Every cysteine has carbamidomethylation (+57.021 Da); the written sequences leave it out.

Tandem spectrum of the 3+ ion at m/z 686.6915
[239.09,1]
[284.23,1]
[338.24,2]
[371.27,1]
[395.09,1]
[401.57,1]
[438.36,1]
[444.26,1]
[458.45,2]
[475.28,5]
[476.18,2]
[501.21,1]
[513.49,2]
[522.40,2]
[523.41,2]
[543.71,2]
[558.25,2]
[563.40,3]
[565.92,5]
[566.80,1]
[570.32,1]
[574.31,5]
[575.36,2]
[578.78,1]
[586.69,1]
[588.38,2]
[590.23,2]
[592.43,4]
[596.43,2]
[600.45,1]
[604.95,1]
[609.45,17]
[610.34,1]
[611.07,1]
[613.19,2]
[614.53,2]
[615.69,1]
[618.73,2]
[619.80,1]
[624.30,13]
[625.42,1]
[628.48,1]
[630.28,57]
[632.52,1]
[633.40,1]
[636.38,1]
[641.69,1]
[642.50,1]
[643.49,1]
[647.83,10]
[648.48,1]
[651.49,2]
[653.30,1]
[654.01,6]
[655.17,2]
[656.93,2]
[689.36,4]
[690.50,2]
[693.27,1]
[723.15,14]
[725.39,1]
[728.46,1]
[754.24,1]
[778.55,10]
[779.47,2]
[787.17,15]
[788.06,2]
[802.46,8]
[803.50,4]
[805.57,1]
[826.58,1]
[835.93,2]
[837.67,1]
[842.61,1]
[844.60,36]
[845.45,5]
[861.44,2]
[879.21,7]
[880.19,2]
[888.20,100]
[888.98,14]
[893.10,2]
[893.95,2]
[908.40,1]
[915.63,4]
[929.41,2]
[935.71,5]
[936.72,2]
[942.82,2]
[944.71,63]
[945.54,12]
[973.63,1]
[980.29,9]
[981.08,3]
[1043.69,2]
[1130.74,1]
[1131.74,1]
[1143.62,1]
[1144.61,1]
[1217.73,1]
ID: VALSDQNLSSQLIDVHYR
Confidence: confident, 99%
Modified residues: none
Elemental formula: C89H144N26O30
Calculated mass: 2057.0542 Da
Precursor mass error: -0.7 ppm
Intensity explained: 72%
Backbone bonds with an ion: 15 of 17
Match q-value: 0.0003
Precursor neutral mass: 2057.053 Da
Order taken from the database: N7-L8, Y17-R18
Peak identities: y15++ = 888.20, y16++ = 944.71, y16+++ = 630.28, y14++ = 844.60, y10++ = 609.45, y13++ = 787.17, y12++ = 723.15, y16-H2O+++ or y16-NH3+++ = 624.30, y17-H2O+++ = 647.83, y17++ = 980.29, y6 = 802.46, y17+++ = 654.01, y4 = 574.31, y9++ = 565.92, y3 = 475.28, y15+++ = 592.43, y7 = 915.63, y6 isotope = 803.50, y5 = 689.36, y11-H2O++ = 656.93, b6-H2O = 596.43, y8++ = 522.40, b16++ = 861.44, y4 isotope = 575.36, y3 isotope = 476.18, y5 isotope = 690.50

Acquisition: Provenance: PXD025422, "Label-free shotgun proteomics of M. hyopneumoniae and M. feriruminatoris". Species in the dataset: Mesomycoplasma hyopneumoniae 232 and Mycoplasma feriruminatoris. The sample: strain: 232; material: cells; medium: Hayflick medium without glucose with 0.5% sodium pyruvate; time: 48 h growth. Protease used: trypsin. Instrument: LTQ Orbitrap Velos (fragmentation by CID). Fragment tolerance: 0.5 m/z.